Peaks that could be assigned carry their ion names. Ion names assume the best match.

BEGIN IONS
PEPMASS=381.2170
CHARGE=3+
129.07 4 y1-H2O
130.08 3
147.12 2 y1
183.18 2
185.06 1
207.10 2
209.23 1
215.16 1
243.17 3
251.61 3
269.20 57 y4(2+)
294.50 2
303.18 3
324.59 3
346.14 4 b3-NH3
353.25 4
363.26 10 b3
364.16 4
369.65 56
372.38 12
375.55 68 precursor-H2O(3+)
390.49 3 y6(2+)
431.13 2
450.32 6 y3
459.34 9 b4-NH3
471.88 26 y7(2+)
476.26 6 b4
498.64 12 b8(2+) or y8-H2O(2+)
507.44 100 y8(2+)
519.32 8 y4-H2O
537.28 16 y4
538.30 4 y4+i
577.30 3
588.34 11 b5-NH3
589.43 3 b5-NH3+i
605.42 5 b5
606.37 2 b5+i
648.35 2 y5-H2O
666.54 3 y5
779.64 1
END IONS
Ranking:
1. KAYLESFRK | near certain, 99%
Modifications: none
Error: +0.0 ppm
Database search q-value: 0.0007
Organism: Staphylococcus aureus
Neutral mass: 1140.629 Da
Order taken from the database: F7-R8

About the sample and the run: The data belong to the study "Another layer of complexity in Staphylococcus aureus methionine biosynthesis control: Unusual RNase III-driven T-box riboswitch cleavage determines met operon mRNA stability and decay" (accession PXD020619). The sample material stems from Staphylococcus aureus subsp. aureus str. Newman. Experimental condition: strain: Newman; material: cells; medium: chemically defined medium without methionine; treatment: methionine addition after methionine deprivation; dose: 10 mM methionine. Proteins were cut into peptides with trypsin. Fragment m/z values are accurate only to about 0.5.